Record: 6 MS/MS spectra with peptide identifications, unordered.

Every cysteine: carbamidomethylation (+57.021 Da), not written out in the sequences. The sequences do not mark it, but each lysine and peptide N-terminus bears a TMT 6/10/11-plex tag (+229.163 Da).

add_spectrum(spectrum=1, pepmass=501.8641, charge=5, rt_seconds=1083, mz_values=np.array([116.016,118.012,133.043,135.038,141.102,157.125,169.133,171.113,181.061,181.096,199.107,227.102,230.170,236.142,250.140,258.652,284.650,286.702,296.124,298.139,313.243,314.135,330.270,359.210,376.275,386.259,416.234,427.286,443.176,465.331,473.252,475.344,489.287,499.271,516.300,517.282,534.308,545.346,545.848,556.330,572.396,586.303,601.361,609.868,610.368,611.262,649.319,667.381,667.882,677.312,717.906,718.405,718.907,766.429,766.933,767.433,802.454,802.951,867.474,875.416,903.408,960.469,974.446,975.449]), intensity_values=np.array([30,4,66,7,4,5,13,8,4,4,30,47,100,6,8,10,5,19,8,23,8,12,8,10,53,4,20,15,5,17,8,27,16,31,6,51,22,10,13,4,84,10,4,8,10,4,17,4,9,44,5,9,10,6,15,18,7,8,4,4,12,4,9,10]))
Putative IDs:
1. EGTCPEAPTDECKPVK (99%)
Theoretical neutral mass: 2504.2859 Da; Matched intensity: 77%; Bond coverage: 14 of 15; Organism: Homo sapiens
What each peak is: 133.043 = immonium C(cam), 171.113 = internal PT-CO, 181.096 = internal PT-H2O, 199.107 = internal PT, 227.102 = internal PE, 230.170 = whole tag, 286.702 = y3++, 296.124 = internal PTD-H2O, 298.139 = internal PEA, 314.135 = internal PTD, 359.210 = b1+, 376.275 = y1+, 416.234 = b2+, 443.176 = internal PTDE, 465.331 = y4++, 475.344 = y2+, 489.287 = a3+, 499.271 = b3-H2O+, 517.282 = b3+, 545.346 = y5++, 545.848 = y5++ M+1, 572.396 = y3+, 609.868 = y6++, 610.368 = y6++ M+1, 611.262 = internal PEAPTD, 649.319 = a4+, 667.381 = y7++, 677.312 = b4+, 717.906 = y8++, 718.405 = y8++ M+1, 718.907 = y8++ M+2, 766.429 = y9++, 875.416 = a6+, 903.408 = b6+, 960.469 = internal PTDECK, 974.446 = b7+, 975.449 = b7+ M+1

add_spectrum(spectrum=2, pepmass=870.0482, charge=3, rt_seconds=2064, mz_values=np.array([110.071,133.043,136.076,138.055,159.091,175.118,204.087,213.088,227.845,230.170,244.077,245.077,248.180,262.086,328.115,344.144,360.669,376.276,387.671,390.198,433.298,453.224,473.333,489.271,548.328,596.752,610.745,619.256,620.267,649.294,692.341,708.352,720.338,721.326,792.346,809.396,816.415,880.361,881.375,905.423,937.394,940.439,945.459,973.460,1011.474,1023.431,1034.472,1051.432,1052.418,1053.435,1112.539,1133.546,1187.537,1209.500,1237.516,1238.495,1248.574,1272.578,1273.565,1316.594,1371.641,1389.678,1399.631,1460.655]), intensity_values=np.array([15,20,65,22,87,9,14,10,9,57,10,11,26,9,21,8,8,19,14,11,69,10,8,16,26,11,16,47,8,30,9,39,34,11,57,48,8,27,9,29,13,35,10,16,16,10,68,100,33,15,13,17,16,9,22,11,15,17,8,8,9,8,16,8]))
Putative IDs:
1. CVCACGNWVCTAMTCDGK (99%)
Theoretical neutral mass: 2607.1236 Da; Matched intensity: 51%; Bond coverage: 17 of 17; Organism: Homo sapiens
What each peak is: 133.043 = immonium C(cam), 159.091 = immonium W, 230.170 = whole tag, 244.077 = internal CT-H2O, 262.086 = internal CT, 376.276 = y1+, 390.198 = b1+, 433.298 = y2+, 489.271 = b2+, 548.328 = y3+, 649.294 = b3+, 692.341 = a4+, 708.352 = y4+, 720.338 = b4+, 809.396 = y5+, 880.361 = b5+, 937.394 = b6+, 940.439 = y6+, 1011.474 = y7+, 1023.431 = a7+, 1051.432 = b7+, 1112.539 = y8+, 1237.516 = b8+, 1272.578 = y9+, 1371.641 = y10+

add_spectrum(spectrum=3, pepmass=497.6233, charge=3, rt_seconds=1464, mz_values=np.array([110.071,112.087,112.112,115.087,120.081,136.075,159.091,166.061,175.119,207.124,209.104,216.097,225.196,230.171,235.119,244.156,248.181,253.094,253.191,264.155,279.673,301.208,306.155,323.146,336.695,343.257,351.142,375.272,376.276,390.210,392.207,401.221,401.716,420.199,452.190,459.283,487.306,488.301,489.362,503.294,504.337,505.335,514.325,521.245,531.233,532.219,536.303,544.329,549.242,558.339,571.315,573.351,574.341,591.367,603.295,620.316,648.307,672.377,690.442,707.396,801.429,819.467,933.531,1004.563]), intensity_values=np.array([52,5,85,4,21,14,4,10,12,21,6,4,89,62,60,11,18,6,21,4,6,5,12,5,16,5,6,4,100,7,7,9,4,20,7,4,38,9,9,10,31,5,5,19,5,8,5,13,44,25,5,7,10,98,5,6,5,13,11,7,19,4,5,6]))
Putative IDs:
1. VASGQTAGVDK (90%)
Theoretical neutral mass: 1489.8506 Da; Matched intensity: 21%; Bond coverage: 4 of 10; Organism: Homo sapiens
What each peak is: 230.171 = whole tag, 376.276 = y1+, 487.306 = b3+, 544.329 = b4+, 573.351 = y3-NH3+, 672.377 = b5+, 819.467 = y6+, 1004.563 = y8+

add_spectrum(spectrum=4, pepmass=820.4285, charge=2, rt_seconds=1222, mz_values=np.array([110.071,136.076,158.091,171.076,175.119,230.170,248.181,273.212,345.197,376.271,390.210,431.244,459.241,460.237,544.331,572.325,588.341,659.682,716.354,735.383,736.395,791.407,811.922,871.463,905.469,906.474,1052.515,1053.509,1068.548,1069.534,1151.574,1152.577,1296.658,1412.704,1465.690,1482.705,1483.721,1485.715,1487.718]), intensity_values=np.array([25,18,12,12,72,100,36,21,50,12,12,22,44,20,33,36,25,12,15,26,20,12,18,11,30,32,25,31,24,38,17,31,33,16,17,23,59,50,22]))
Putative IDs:
1. DNIYTSEVVSQR (99%)
Theoretical neutral mass: 1638.8416 Da; Matched intensity: 56%; Bond coverage: 8 of 11; Organism: Homo sapiens
What each peak is: 136.076 = immonium Y, 158.091 = y1-NH3+, 175.119 = y1+, 230.170 = whole tag, 345.197 = b1+, 390.210 = y3+, 431.244 = a2+, 459.241 = b2+, 544.331 = a3+, 572.325 = b3+, 588.341 = y5+, 735.383 = b4+, 811.922 = prec-NH3++, 905.469 = y8+, 906.474 = y8+ M+1, 1052.515 = b7+, 1053.509 = b7+ M+1, 1068.548 = y9+, 1151.574 = b8+

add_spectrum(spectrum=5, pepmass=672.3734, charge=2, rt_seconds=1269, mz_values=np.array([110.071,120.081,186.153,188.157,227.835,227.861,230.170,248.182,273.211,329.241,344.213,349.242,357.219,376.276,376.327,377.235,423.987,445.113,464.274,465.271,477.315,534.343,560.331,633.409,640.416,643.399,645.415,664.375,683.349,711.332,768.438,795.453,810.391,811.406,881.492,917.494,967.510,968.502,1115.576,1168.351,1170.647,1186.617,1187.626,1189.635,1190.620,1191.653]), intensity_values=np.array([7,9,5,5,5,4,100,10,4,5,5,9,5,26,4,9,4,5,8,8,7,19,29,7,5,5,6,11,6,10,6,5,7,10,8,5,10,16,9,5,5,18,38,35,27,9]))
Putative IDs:
1. FSSCVGTK (99%)
Theoretical neutral mass: 1342.7321 Da; Matched intensity: 40%; Bond coverage: 6 of 7; Organism: Homo sapiens
What each peak is: 120.081 = immonium F, 230.170 = whole tag, 349.242 = a1+, 376.276 = y1+, 377.235 = b1+, 464.274 = b2+, 477.315 = y2+, 534.343 = y3+, 633.409 = y4+, 711.332 = b4+, 810.391 = b5+, 967.510 = y7+

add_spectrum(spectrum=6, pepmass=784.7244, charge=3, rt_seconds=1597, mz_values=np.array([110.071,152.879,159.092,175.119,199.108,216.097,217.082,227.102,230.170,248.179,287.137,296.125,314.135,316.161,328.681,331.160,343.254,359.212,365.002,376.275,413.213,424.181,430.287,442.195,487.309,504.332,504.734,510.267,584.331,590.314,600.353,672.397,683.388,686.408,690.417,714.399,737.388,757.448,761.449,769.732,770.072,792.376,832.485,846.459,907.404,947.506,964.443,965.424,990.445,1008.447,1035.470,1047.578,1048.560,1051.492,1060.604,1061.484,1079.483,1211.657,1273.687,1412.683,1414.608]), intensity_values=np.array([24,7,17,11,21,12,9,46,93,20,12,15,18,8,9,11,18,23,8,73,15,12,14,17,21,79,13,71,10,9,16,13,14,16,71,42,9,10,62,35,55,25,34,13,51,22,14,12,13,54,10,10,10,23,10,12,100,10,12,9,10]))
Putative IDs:
1. LSCSDDTAPESQAAWQK (99%)
Theoretical neutral mass: 2351.1469 Da; Matched intensity: 63%; Bond coverage: 13 of 16; Organism: Homo sapiens
What each peak is: 159.092 = immonium W, 199.108 = internal PE-CO, 216.097 = internal SQ, 217.082 = internal DT, 227.102 = internal PE, 230.170 = whole tag, 287.137 = internal SQA, 296.125 = internal PES-H2O, 314.135 = internal PES, 343.254 = b1+, 376.275 = y1+, 430.287 = b2+, 442.195 = internal PESQ, 487.309 = y2-NH3+, 504.332 = y2+, 590.314 = b3+, 672.397 = y3-H2O+, 690.417 = y3+, 761.449 = y4+, 792.376 = b5+, 832.485 = y5+, 907.404 = b6+, 990.445 = b7-H2O+, 1008.447 = b7+, 1047.578 = y7+, 1051.492 = a8+, 1061.484 = b8-H2O+, 1079.483 = b8+, 1273.687 = y9+

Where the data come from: In terms of species, the sample is from Homo sapiens. Peptides were generated by digestion with trypsin. MS instrument: Orbitrap Exploris 480 | fragmentation: HCD.